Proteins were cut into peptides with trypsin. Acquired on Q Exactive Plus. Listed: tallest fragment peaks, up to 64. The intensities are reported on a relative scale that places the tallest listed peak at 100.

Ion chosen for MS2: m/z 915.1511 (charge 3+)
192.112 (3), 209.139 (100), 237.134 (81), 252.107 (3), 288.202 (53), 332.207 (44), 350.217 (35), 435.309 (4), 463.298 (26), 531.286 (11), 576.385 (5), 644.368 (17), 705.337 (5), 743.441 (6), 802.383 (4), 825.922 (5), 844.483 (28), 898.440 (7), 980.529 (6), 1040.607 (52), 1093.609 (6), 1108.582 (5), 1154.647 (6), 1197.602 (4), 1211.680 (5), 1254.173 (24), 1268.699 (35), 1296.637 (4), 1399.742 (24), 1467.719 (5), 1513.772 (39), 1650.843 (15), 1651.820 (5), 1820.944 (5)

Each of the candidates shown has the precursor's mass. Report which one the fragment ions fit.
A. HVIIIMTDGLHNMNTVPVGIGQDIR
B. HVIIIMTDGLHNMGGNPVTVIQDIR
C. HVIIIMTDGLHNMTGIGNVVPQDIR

Option B: HVIIIMTDGLHNMGGNPVTVIQDIR. The number of matched b and y ions is 17 for A, 22 for B and 16 for C.

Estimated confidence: very strong, 99%
Fragment assignments:
a2 209.139
b2 237.134
y2 288.202
y9 1040.607
b3-H2O 332.207
y14 1513.772
b3 350.217
y12 1268.699
y7 844.483
b4 463.298
y13 1399.742
y23++ 1254.173
y5 644.368
y15 1650.843
y4 531.286
y6 743.441
b10 1093.609
b9 980.529
y10 1154.647
y11 1211.680
y15++ 825.922
y17 1820.944
b5 576.385
y22++ 1197.602
a4 435.309
int HN 252.107